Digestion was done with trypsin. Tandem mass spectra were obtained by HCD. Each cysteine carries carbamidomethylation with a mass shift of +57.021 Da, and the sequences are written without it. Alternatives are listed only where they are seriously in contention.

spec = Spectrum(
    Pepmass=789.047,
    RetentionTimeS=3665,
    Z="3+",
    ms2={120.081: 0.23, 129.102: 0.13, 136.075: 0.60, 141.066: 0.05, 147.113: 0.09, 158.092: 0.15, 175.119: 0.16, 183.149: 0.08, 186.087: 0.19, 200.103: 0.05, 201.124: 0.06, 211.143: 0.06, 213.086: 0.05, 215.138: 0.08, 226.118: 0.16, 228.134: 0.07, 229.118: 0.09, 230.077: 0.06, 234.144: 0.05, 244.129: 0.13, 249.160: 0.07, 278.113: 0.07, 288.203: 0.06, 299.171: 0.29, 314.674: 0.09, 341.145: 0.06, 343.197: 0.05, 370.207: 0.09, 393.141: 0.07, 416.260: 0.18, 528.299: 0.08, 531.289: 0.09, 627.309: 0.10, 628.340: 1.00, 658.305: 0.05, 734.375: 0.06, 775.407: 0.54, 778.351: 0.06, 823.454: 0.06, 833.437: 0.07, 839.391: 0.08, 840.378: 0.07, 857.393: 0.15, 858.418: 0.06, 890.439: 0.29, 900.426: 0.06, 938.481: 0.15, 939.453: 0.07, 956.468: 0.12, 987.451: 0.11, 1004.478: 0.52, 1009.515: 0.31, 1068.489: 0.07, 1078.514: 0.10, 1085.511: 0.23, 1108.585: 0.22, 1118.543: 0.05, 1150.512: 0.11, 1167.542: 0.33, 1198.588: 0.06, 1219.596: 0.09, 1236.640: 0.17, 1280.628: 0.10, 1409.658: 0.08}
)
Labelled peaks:
y1 +R: 175.119
y2 +I: 288.203
y3 +Q: 416.260
y4 +D: 531.289
y5 +P: 628.340
y5++: 314.674
y6 +F: 775.407
y7 +D: 890.439
y8 +N: 1004.478
y9 +Y: 1167.542
y10 +L: 1280.628
y11 +E: 1409.658
b2 +NA: 186.087
b3 +L: 299.171
b4 +A: 370.207
b6 +QE: 627.309
b8 +TE: 857.393
b9 +V: 956.468
b10 +E: 1085.511
b11 +L: 1198.588
y8-NH3: 987.451
y9-NH3: 1150.512
b8-H2O: 839.391
b8-NH3: 840.378
b10-NH3: 1068.489
a2: 158.092
int. AQ: 200.103
int. EV-CO: 201.124
int. PD: 213.086
int. EV: 229.118
int. ND: 230.077
int. YN: 278.113
int. PDQ: 341.145
int. YND: 393.141
immonium F: 120.081
immonium Y: 136.075
Top candidate: NALAQETEVELYNDFPDQIR
Probability correct: 0.99
Not ruled out: none in contention
Molecular formula: C103H157N27O37
Explained intensity: 71%
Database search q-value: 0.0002
Neutral mass: 2364.119 Da
Residues whose order the peaks leave open: N1-A2, Q5-E6, T7-E8